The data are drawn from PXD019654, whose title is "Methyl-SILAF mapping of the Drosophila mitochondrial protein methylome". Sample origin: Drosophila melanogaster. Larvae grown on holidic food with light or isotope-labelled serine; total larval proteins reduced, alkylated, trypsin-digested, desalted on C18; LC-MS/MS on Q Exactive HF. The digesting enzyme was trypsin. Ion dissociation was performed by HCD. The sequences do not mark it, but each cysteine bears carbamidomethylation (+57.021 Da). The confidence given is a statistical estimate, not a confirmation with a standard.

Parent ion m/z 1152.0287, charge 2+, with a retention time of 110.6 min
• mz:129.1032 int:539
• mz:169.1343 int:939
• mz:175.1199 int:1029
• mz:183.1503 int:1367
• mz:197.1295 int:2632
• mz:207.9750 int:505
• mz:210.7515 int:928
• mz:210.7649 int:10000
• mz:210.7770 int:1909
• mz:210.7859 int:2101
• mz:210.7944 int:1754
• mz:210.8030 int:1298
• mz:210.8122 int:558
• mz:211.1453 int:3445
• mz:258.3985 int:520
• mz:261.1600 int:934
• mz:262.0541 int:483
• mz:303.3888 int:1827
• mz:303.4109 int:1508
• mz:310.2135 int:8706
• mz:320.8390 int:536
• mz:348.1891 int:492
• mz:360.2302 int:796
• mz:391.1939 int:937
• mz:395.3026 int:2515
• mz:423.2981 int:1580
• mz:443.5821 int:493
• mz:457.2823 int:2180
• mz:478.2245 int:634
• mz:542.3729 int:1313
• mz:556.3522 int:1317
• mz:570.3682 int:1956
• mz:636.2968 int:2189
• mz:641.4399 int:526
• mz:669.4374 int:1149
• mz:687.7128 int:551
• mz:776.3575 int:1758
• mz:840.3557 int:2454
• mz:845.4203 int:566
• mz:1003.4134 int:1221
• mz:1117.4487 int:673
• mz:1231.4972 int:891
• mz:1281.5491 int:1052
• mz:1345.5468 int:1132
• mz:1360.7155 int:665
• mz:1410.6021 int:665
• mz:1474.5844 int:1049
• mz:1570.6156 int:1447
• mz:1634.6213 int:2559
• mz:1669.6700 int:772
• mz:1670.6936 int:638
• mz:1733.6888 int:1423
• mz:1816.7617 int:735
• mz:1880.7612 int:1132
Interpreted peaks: 175.1199 (y1 +R); 391.1939 (y3 +SE); 478.2245 (y4 +S); 636.2968 (y6 +GT); 840.3557 (y8 +GM(ox)); 1003.4134 (y9 +Y); 1117.4487 (y10 +N); 1231.4972 (y11 +N); 1345.5468 (y12 +N); 1474.5844 (y13 +E); 1634.6213 (y14 +C); 1733.6888 (y15 +V); 1880.7612 (y16 +F); 211.1453 (b2 +LP); 310.2135 (b3 +V); 423.2981 (b4 +I); 570.3682 (b5 +F); 669.4374 (b6 +V); 776.3575 (y8-CH4SO); 1281.5491 (y12-CH4SO); 1570.6156 (y14-CH4SO); 1816.7617 (y16-CH4SO); 183.1503 (a2); 395.3026 (a4); 542.3729 (a5); 641.4399 (a6); 169.1343 (int. PV-CO); 197.1295 (int. PV); 261.1600 (int. IF); 360.2302 (int. VIF); 457.2823 (int. PVIF); 556.3522 (int. PVIFV)
Top hit: LPVIFVCENNNYGM(ox)GTSSER - 99%
Precursor mass error: +3.1 ppm
Bond coverage: 15 of 19
Measured neutral mass: 2302.043 Da